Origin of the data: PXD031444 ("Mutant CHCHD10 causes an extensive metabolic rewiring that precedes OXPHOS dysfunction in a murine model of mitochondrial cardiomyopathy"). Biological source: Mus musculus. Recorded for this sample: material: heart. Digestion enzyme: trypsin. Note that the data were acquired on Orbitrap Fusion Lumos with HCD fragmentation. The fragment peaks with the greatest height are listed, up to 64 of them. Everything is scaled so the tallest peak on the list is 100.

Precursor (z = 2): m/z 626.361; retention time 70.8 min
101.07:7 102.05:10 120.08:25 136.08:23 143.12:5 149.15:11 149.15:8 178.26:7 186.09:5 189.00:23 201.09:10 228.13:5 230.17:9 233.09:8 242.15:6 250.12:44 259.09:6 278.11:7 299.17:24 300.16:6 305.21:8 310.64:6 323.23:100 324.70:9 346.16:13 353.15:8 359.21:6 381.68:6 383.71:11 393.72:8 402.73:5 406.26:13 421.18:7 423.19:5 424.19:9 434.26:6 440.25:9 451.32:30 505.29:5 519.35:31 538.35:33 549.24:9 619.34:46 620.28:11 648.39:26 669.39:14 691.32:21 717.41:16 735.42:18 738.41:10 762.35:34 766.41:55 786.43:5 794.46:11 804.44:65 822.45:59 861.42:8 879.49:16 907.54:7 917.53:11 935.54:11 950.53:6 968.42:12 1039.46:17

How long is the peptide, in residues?
9 amino acid residues.

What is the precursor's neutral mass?
1250.707 Da, where the mass equals 2 times (m/z − 1.00728).

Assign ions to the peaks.
- imm. Q, 101.07
- imm. E, 102.05
- y3-H2O, 299.17
- y3-NH3, 300.16
- intact tag, 305.21
- b1, 406.26
- b2, 519.35
- b3, 648.39
- b4-H2O, 717.41
- b4, 735.42
- a5, 794.46
- b5-H2O, 804.44
- b5, 822.45
- a6, 907.54
- b6-H2O, 917.53
- b6, 935.54

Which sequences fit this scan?
(+304.21)-TLESSIQGL, secure

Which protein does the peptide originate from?
Actin-related protein 2/3 complex subunit 1A (Arpc1a, Q9R0Q6), residues 359 to 367.

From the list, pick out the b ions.
b1, b2, b3, b4, b5 and b6.